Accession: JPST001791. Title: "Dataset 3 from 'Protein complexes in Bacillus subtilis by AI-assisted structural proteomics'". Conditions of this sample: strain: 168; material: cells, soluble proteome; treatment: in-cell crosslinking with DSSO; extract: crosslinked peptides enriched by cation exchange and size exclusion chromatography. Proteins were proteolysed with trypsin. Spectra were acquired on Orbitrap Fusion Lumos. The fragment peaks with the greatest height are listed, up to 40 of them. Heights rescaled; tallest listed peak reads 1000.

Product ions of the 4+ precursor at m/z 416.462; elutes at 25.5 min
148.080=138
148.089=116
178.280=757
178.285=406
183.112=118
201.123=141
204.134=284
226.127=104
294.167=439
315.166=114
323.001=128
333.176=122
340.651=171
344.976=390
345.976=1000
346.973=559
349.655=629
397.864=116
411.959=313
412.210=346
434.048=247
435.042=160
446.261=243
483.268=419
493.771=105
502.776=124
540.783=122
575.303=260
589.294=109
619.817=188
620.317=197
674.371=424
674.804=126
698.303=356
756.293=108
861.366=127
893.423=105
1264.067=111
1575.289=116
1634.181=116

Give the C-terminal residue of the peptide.
K, lysine.

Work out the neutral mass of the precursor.
It comes to 1661.819 Da, via (m/z − 1.00728) × 4.

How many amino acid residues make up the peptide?
The peptide is 14 residues long.

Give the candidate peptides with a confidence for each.
RHMGTDYKVEIEGK
Probability: 99%

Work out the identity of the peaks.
{"y2": 204.134, "b2": 294.167, "y3-H2O": 315.166, "y3": 333.176, "b6-H2O²⁺": 340.651, "b6²⁺": 349.655, "p-H2O⁴⁺": 411.959, "p-H2O⁴⁺ M+1": 412.210, "y4": 446.261, "y8²⁺": 483.268, "y9²⁺": 540.783, "y5": 575.303, "y11²⁺": 619.817, "y11²⁺ M+1": 620.317, "y6": 674.371, "b6": 698.303, "b7": 861.366}

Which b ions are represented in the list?
b2, b6 and b7.

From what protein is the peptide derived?
Chaperone protein DnaK (dnaK, P17820), residues 69 to 82.